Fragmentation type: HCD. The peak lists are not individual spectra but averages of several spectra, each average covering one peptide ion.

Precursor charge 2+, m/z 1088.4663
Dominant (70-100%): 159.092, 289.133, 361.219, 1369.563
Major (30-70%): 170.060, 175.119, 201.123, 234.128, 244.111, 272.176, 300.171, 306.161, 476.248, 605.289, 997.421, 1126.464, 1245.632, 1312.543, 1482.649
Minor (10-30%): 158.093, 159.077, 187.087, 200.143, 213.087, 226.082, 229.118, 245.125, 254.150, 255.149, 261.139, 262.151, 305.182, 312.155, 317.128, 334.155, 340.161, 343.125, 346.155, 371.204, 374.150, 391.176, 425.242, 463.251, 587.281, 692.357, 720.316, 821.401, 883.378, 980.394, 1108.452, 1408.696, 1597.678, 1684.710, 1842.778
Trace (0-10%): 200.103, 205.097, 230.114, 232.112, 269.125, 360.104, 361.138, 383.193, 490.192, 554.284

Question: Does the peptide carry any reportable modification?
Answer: No, there is none to report.

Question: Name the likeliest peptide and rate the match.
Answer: {"WFGTSDLGWENYDEDVSR": "almost certain, 99%"}

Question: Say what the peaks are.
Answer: y1-NH3 158.09, GT internal 159.08, imm(W) 159.09, y1 175.12, DL-CO internal 201.12, FG internal 205.10, DL internal 229.12, GW internal 244.11, y2-NH3 245.13, y2 262.15, a2 306.16, b2 334.16, DED internal 360.10, GTSD internal 361.14, y3 361.22, b3 391.18, y4 476.25, y5-H2O 587.28, y5 605.29, y6 720.32, y7 883.38, y8-NH3 980.39, y8 997.42, y9-H2O 1108.45, y9 1126.46, y10 1312.54, y11 1369.56, y12 1482.65, y13 1597.68, y14 1684.71, y16 1842.78

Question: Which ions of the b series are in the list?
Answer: b2 and b3.